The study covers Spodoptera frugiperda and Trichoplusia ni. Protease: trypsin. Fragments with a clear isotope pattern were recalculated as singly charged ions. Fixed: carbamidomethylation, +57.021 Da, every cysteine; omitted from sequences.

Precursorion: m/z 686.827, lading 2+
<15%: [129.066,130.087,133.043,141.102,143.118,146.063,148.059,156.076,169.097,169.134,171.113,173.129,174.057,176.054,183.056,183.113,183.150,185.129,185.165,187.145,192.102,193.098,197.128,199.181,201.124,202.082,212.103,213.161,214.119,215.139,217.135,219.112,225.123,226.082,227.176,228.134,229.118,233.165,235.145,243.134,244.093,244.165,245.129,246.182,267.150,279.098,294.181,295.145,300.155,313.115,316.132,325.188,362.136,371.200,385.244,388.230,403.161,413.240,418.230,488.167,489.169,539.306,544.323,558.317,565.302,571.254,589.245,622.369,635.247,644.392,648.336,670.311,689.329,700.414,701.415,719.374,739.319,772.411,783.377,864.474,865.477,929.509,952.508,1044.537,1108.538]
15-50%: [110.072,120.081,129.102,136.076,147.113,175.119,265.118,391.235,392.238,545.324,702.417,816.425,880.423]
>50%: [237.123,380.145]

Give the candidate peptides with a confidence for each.
TYDLPAM[Oxidation]FGDVK
Confidence: 0.99

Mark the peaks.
{"y1": 147.113, "y2": 246.182, "y4": 418.230, "y5": 565.302, "y7": 783.377, "y8": 880.423, "y10": 1108.538, "b2": 265.118, "b3": 380.145, "y1-H2O": 129.102, "y1-NH3": 130.087, "y6-CH4SO": 648.336, "y7-CH4SO": 719.374, "y8-CH4SO": 816.425, "y9-CH4SO": 929.509, "y10-CH4SO": 1044.537, "b3-H2O": 362.136, "a2": 237.123, "internal PAM[Oxidation]": 316.132, "internal PAM[Oxidation]FGD": 635.247, "immonium F": 120.081, "immonium Y": 136.076}

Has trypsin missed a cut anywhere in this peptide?
There are none.

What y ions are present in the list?
y1, y2, y4, y5, y7, y8 and y10.